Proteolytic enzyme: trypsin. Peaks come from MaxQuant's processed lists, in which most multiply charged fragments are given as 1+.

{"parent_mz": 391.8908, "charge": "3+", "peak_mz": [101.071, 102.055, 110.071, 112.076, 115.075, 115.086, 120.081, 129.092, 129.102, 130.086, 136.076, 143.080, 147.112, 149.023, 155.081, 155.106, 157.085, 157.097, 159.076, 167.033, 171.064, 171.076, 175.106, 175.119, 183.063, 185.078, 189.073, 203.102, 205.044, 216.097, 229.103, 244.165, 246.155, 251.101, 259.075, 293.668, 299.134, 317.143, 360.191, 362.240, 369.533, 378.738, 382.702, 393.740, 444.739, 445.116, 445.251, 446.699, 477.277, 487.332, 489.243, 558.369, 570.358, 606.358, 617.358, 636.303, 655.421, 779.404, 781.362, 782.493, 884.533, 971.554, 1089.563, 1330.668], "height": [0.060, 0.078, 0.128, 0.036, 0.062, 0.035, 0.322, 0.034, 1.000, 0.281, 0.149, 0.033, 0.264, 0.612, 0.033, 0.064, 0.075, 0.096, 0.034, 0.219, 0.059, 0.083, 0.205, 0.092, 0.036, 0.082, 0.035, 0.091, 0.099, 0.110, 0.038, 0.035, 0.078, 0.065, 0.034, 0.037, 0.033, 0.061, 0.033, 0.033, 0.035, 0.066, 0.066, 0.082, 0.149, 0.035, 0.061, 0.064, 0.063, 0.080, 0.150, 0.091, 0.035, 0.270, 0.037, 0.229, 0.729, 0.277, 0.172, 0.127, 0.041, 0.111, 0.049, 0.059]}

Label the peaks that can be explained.
y1	147.112
y4	487.332
y5	558.369
y6	655.421
y7 2+	378.738
y9	884.533
y10	971.554
b2	203.102
y1-H2O	129.102
y1-NH3	130.086
y10-H2O 2+	477.277
a2	175.106
int SGA	216.097
int TSGA	317.143

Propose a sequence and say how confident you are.
TTSGATPAAIRK (confident)

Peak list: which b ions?
b2.

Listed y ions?
y1, y4, y5, y6, y7, y9 and y10.

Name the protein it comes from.
Macrophage-capping protein (Capg, Q99LB4, Mus musculus), residues 128 to 139.

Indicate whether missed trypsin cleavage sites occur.
Cleavage did not occur after R11; the total is 1.